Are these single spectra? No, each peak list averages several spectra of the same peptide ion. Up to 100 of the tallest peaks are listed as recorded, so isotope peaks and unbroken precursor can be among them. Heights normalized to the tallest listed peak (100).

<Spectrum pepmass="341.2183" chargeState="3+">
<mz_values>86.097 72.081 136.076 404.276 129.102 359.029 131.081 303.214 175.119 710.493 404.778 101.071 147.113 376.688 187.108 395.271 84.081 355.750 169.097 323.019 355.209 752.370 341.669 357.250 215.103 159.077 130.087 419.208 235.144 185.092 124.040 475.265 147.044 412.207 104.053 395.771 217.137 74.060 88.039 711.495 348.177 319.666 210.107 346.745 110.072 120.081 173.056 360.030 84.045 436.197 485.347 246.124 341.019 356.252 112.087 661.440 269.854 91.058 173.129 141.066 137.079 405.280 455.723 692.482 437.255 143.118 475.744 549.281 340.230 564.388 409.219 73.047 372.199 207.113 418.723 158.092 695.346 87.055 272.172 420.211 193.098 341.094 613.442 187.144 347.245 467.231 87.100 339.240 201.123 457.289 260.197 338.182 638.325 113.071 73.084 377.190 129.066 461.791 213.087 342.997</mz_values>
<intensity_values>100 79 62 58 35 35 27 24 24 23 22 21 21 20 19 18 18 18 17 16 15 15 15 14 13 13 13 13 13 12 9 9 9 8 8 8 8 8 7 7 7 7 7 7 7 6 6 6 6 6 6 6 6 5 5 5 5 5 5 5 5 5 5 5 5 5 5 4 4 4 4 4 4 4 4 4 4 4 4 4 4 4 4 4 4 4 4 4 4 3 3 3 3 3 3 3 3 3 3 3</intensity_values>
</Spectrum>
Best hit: VDPPKKPLK (firm)
PTMs: none
Calculated monoisotopic mass: 1020.6332 Da
Intensity explained: 44%
Bond coverage: 8 of 8
Protein: Glutamate synthase [NADPH] small chain (gltD, P09832)
Species: Escherichia coli
Annotated peaks: {"72.081": "imm V", "73.084": "imm V iso1", "74.060": "y1(2+)", "84.081": "imm K-NH3", "86.097": "imm L/I", "87.100": "imm L/I iso1", "88.039": "imm D", "129.102": "y1-H2O", "130.087": "y1-NH3", "147.113": "y1", "187.108": "a2", "215.103": "b2", "260.197": "y2", "269.854": "y7(3+)", "339.240": "y3-H2O", "355.750": "y6(2+)", "356.252": "y6(2+) iso1", "357.250": "y3", "404.276": "y7(2+)", "404.778": "y7(2+) iso1", "405.280": "y7(2+) iso2", "461.791": "y8(2+)", "485.347": "y4", "564.388": "int. PKKPL", "613.442": "y5", "661.440": "int. PPKKPL", "710.493": "y6", "711.495": "y6 iso1"}

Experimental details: Species sampled: Escherichia coli. Fragmentation | HCD.